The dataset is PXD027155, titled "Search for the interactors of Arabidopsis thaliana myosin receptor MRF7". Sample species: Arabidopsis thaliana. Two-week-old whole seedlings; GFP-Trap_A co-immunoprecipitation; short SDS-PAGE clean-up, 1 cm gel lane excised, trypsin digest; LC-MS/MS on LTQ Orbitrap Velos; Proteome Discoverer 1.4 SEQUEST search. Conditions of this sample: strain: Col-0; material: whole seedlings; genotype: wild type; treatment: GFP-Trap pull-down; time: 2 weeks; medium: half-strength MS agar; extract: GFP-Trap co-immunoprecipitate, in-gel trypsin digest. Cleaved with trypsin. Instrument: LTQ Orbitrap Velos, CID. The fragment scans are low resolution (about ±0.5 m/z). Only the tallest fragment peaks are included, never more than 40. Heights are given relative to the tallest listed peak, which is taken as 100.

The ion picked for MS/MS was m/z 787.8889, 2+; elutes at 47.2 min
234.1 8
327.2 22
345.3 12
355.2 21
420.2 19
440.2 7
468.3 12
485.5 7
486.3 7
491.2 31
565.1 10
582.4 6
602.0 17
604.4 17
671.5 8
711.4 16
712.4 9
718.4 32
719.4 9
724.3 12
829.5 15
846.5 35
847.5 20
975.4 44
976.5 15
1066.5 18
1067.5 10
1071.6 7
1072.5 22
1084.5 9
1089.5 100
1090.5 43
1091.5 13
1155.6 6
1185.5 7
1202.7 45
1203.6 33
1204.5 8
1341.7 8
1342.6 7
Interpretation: ESGVINEQNLAE[Carbamidomethyl]SK, probability 45%; else ESGVINEQNIAE[Carbamidomethyl]SK, probability 45%
Mass alone cannot separate the I and L versions.
Fragment assignments (top candidate): 1089.5 y9, 1202.7 y10, 975.4 y8, 1090.5 y9 iso1, 846.5 y7, 1203.6 y10 iso1, 718.4 y6, 491.2 y4, 1072.5 y9-NH3, 355.2 b4-H2O, 847.5 y7 iso1, 420.2 y3, 1066.5 b10-H2O, 602.0 y10²⁺, 604.4 y5, 711.4 b7-H2O, 976.5 y8 iso1, 345.3 a4, 468.3 b5-H2O, 719.4 y6 iso1, 712.4 b7-H2O iso1, 1084.5 b10, 234.1 y2, 1185.5 y10-NH3, 1071.6 y9-H2O, 582.4 b6-H2O, 1155.6 b11